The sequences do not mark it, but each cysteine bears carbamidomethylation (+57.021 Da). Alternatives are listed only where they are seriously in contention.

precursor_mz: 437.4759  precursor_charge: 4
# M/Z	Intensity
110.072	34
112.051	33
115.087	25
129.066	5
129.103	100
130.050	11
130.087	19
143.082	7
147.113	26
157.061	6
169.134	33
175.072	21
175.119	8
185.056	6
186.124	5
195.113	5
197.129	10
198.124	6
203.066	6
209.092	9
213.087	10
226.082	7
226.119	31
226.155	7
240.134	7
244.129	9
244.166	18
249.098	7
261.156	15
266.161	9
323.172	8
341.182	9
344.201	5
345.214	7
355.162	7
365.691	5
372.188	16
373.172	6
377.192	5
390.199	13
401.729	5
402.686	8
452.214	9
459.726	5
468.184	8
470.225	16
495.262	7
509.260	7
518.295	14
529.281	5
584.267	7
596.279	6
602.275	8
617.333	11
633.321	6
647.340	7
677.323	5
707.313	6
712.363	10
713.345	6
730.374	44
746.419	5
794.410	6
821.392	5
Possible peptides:
- DSQHKPQPVPDKENK 0.99
Modified residues: none
Formula: C74H119N23O26
Theoretical neutral mass: 1745.8697 Da
Backbone bonds with an ion: 11 of 14
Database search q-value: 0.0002
Protein match: Antiviral innate immune response receptor RIG-I (Rigi, Q6Q899)
Protein positions: 793-807
Measured neutral mass: 1745.874 Da
What each peak is:
- imm(H), 110.072
- y1-18, 129.103
- y1-17, 130.087
- y1, 147.113
- a2, 175.072
- b2-18, 185.056
- b2, 203.066
- b4-17^2, 226.082
- y6^3, 244.129
- y2, 261.156
- int PQP, 323.172
- int PDK, 341.182
- y6^2, 365.691
- y3-18, 372.188
- y3-17, 373.172
- y3, 390.199
- b7-17^2, 402.686
- b8^2, 459.726
- b4, 468.184
- int PDKE, 470.225
- b9^2, 509.260
- y4, 518.295
- int PDKEN, 584.267
- b5, 596.279
- y5, 633.321
- y6-18, 712.363
- y6-17, 713.345
- y6, 730.374
- b7, 821.392

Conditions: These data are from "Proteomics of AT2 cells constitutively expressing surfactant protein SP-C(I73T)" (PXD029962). Source organism: Mus musculus. Sample details: strain: C57BL/6J; material: isolated lung alveolar type 2 cells; genotype: wild type (WT/CreERT). Digestion of the proteins employed trypsin. The fragmentation method was HCD, and the measurements were made on Q Exactive HF.